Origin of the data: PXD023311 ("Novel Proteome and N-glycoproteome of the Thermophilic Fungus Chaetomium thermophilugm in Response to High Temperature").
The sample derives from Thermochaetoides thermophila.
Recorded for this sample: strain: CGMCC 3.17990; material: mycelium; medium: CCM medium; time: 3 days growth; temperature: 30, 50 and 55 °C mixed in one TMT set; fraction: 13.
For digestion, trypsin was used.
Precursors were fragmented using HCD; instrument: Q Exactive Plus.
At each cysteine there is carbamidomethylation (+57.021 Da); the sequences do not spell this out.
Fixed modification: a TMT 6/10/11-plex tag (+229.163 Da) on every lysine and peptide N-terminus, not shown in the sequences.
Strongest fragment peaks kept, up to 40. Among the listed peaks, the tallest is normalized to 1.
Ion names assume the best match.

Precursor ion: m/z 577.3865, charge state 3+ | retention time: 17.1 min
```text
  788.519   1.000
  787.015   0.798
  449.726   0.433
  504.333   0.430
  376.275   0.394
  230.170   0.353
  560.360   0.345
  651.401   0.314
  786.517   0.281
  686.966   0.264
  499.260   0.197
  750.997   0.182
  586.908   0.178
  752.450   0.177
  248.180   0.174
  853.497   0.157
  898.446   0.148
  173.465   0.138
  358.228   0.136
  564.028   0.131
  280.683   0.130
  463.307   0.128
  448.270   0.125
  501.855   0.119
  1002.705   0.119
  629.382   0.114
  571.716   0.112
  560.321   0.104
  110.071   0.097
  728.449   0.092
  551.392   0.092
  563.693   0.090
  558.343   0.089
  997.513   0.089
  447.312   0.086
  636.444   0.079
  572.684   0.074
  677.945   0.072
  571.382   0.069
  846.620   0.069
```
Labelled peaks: 376.275: y1 +K, 846.620: y3 +IK, 1002.705: y5 +GV, 501.855: y5^2+, 551.392: y6^2+ +V, 586.908: y7^2+ +A, 636.444: y8^2+ +V, 686.966: y9^2+ +T, 358.228: b1 +Q, 558.343: b3 +TV, 629.382: b4 +A, 728.449: b5 +V, 677.945: b9^2+, 571.382: p-H2O^3+, 571.716: p-NH3^3+, 230.170: tag ion
Best candidate: QTVAVGVIKK (99%)
Elemental formula: C71[13C]12H147N16[15N]3O19
Calculated mass: 1729.1434 Da
Error: -3.3 ppm
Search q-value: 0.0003
Neutral mass: 1729.138 Da
Order taken from the database: G6-V7, I8-K9